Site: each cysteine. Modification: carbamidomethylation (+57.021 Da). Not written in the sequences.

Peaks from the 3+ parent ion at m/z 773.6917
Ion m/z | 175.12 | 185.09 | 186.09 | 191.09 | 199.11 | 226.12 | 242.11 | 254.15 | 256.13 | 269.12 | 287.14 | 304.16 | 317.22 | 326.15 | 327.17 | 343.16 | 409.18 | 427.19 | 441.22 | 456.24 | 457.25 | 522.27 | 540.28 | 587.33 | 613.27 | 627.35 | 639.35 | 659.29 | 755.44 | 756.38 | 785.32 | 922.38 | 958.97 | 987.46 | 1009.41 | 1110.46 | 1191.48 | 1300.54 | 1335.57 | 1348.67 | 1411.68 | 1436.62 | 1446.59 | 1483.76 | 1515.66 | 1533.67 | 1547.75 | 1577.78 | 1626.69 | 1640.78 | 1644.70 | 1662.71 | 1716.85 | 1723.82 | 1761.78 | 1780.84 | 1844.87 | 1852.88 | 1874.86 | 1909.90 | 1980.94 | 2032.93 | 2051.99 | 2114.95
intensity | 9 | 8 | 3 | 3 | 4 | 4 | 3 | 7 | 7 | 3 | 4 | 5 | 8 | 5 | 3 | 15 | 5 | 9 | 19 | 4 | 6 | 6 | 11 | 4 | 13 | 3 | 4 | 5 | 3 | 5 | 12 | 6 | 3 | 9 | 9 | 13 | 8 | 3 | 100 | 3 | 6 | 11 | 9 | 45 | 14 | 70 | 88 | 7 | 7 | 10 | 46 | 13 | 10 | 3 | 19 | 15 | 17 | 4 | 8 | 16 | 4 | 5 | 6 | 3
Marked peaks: 175.12 is y1, 304.16 is y2, 441.22 is y3, 613.27 is y5, 785.32 is y7, 922.38 is y8, 1009.41 is y9, 1110.46 is y10, 1335.57 is y12, 1436.62 is y13, 1533.67 is y14, 1662.71 is y15, 1761.78 is y16, 1874.86 is y17, 2032.93 is y19, 186.09 is b3, 287.14 is b4, 659.29 is y12-H2O++, 1515.66 is y14-H2O, 1644.70 is y15-H2O, 269.12 is b4-H2O, 326.15 is b5-H2O, 427.19 is b6-H2O, 540.28 is b7-H2O, 639.35 is b8-H2O, 199.11 is int. PT, 226.12 is int. PQ, 327.17 is int. TPQ
Peptide call: GAGTGTLVEPTPQTSHGDGDHER, probability 0.99
Chemical formula: C94H147N31O38; Calculated mass: 2318.0523 Da; Precursor mass error: +0.4 ppm; Matched intensity: 54%; Cleavages seen: 16 of 22; Protein: DUF3039 domain-containing protein (SRIMR7_25500, A0ABY3ZAN3); Protein positions: 9-31; Species: Streptomyces rimosus; Precursor neutral mass: 2318.053 Da; Residues whose order the peaks leave open: G1-G3, G5-T6, P12-Q13, G17-D18, G19-D20

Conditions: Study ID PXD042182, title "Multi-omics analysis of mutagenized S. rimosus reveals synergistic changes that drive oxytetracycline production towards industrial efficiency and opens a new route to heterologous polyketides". Source organism: Streptomyces rimosus subsp. rimosus. Conditions of this sample: material: cells. Peptides were produced with trypsin as the protease. Instrument: Q Exactive HF. The software merged each recognised isotope cluster into one peak at charge 1.